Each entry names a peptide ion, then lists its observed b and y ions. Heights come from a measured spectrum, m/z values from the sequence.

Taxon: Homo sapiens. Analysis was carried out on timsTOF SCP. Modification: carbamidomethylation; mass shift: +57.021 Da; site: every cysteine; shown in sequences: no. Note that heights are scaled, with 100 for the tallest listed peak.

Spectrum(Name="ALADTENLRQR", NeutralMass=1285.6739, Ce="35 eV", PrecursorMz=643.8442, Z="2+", ions=[(472.240, 78, "b5"), (572.363, 41, "y4"), (686.406, 35, "y5"), (815.448, 97, "y6"), (916.496, 48, "y7"), (1102.560, 100, "y9")])

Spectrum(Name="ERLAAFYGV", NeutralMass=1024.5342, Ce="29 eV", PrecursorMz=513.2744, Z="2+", ions=[(286.151, 95, "b2"), (338.171, 73, "y3"), (470.272, 65, "b4"), (541.309, 73, "b5"), (688.378, 100, "b6"), (851.441, 47, "b7"), (908.462, 18, "b8")])

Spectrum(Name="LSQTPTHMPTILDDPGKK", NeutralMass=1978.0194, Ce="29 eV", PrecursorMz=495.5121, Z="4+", ions=[(332.229, 38, "y3"), (383.198, 47, "b7++"), (429.282, 100, "y4"), (430.230, 51, "b4"), (493.779, 6, "y9++"), (542.306, 53, "y10++"), (544.309, 29, "y5"), (607.826, 38, "y11++"), (659.336, 57, "y6"), (772.420, 32, "y7"), (775.406, 41, "y14++"), (775.880, 59, "b14++"), (825.930, 62, "y15++"), (896.429, 43, "b8"), (986.552, 22, "y9"), (1083.604, 5, "y10")])

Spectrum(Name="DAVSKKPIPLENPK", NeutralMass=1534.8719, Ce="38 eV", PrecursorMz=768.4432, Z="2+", ions=[(244.166, 76, "y2"), (286.140, 61, "b3"), (629.362, 78, "b6"), (697.388, 49, "y6"), (839.499, 100, "b8"), (907.525, 40, "y8"), (1163.715, 47, "y10")])

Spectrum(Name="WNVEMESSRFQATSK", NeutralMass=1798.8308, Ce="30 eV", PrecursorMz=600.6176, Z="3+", ions=[(234.145, 70, "y2"), (301.130, 100, "b2"), (406.230, 18, "y4"), (506.265, 77, "y9++"), (636.306, 63, "y11++"), (700.827, 68, "y12++"), (750.362, 71, "y13++"), (807.383, 62, "y14++"), (1011.522, 13, "y9"), (1271.605, 23, "y11")])

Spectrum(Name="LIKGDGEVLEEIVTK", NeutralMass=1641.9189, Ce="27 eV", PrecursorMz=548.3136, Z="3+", ions=[(248.160, 45, "y2"), (347.229, 75, "y3"), (355.270, 21, "b3"), (357.195, 49, "b7++"), (406.729, 59, "b8++"), (416.245, 5, "y7++"), (460.313, 100, "y4"), (463.271, 25, "b9++"), (584.340, 46, "b6"), (589.356, 44, "y5"), (592.314, 54, "b11++"), (648.856, 55, "b12++"), (713.383, 58, "b7"), (718.398, 69, "y6"), (812.451, 71, "b8"), (831.482, 67, "y7"), (925.535, 47, "b9"), (1054.578, 35, "b10")])

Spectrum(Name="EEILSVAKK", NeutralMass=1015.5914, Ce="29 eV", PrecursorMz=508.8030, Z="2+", ions=[(259.092, 100, "b2"), (346.245, 23, "y3"), (372.177, 31, "b3"), (445.313, 32, "y4"), (532.345, 52, "y5"), (645.429, 27, "y6"), (758.513, 43, "y7"), (887.556, 19, "y8")])

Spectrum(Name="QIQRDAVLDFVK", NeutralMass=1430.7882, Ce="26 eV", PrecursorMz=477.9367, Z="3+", ions=[(321.172, 81, "b5++"), (393.250, 75, "y3"), (508.277, 36, "y4"), (595.830, 80, "y10++"), (621.361, 100, "y5"), (643.349, 89, "b11++"), (712.374, 75, "b6"), (720.429, 99, "y6")])

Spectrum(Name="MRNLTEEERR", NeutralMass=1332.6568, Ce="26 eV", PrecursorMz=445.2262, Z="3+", ions=[(288.149, 57, "b2"), (331.220, 79, "y2"), (402.192, 72, "b3"), (580.280, 63, "b9++"), (589.305, 46, "y4"), (616.324, 47, "b5"), (745.366, 100, "b6"), (819.396, 88, "y6"), (874.409, 85, "b7"), (1003.451, 43, "b8")])

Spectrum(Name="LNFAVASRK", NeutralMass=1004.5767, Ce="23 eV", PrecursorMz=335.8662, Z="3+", ions=[(375.203, 100, "b3"), (390.246, 43, "y3"), (461.283, 59, "y4"), (545.308, 34, "b5"), (560.352, 71, "y5"), (631.389, 41, "y6"), (778.457, 35, "y7")])

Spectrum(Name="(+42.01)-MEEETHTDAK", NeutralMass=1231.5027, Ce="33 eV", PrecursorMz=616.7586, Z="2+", ions=[(303.101, 62, "b2"), (333.177, 100, "y3"), (432.144, 51, "b3"), (434.225, 10, "y4"), (571.283, 89, "y5"), (672.331, 47, "y6"), (930.416, 48, "y8"), (1059.459, 67, "y9")])

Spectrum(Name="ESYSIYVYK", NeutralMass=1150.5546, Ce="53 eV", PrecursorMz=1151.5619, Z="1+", ions=[(380.145, 27, "b3"), (409.245, 29, "y3"), (467.177, 40, "b4"), (572.308, 100, "y4"), (580.261, 73, "b5"), (685.392, 63, "y5"), (743.325, 55, "b6"), (772.424, 36, "y6"), (842.393, 39, "b7"), (935.487, 55, "y7"), (1005.456, 25, "b8")])